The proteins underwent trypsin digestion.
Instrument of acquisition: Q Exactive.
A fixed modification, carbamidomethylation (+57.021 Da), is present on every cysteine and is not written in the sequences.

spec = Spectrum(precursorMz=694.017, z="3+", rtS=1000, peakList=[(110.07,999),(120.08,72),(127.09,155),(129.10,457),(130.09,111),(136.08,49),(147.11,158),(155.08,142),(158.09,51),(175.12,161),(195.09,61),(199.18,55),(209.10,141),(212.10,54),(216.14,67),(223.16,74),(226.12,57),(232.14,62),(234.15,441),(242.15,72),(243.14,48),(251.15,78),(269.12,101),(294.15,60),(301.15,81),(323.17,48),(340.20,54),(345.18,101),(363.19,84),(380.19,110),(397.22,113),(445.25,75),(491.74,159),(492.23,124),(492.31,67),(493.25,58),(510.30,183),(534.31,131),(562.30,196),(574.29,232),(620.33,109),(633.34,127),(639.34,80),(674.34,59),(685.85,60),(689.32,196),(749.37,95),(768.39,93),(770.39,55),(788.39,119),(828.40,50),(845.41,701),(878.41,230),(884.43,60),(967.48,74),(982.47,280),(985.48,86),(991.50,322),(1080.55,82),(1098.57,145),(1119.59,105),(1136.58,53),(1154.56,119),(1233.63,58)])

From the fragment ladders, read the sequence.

For precursor m/z 694.017 and charge 3+: neutral mass 2079.029 Da.

Stepping through the y ions from the C-terminus, beginning from water plus a proton (19.018):
y1 175.12: +156.10 = R
y2 232.14: +57.02 = G
y4 445.25: +213.11 = maybe G + R, or N + V; order not shown
y5 574.29: +129.04 = E
y6 689.32: +115.03 = D
y7 788.39: +99.07 = V
y8 845.41: +57.02 = G
y9 982.47: +137.06 = H
MH+ - last y ion: 1097.57 = a gap, not read here

b ladder from the N-terminus, baseline proton = 1.007:
b(n) 562.30: +561.29 = a gap, not read here
b(n) 633.34: +71.04 = A
b(n) 770.39: +137.05 = H
b(n) 884.43: +114.04 = N
b(n) 985.48: +101.05 = T
b(n) 1098.57: +113.09 = L/I

That gives [gap 561.29]AHNTLHGVDE[gap 213.11]GR; these steps do not settle the rest. Read L as L or I.

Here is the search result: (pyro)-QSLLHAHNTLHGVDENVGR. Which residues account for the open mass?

(pyro)-QSLLH accounts for the 561.29 gap (calc. 561.291).
NV accounts for the 213.11 gap (calc. 213.111).
The whole peptide comes to 2079.025 Da, against 2079.029 measured.

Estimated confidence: 0.99
Labelled peaks:
m/z 110.07: imm. H
m/z 158.09: y1-NH3
m/z 175.12: y1
m/z 195.09: internal HG
m/z 209.10: internal HA
m/z 223.16: internal LH-CO
m/z 232.14: y2
m/z 251.15: internal LH
m/z 294.15: b3-H2O
m/z 445.25: y4
m/z 491.74: y9^2
m/z 493.25: b9^2
m/z 534.31: a5
m/z 562.30: b5
m/z 574.29: y5
m/z 633.34: b6
m/z 689.32: y6
m/z 770.39: b7
m/z 788.39: y7
m/z 828.40: y15^2
m/z 845.41: y8
m/z 884.43: b8
m/z 967.48: b9-H2O
m/z 982.47: y9
m/z 985.48: b9
m/z 1080.55: b10-H2O
m/z 1098.57: b10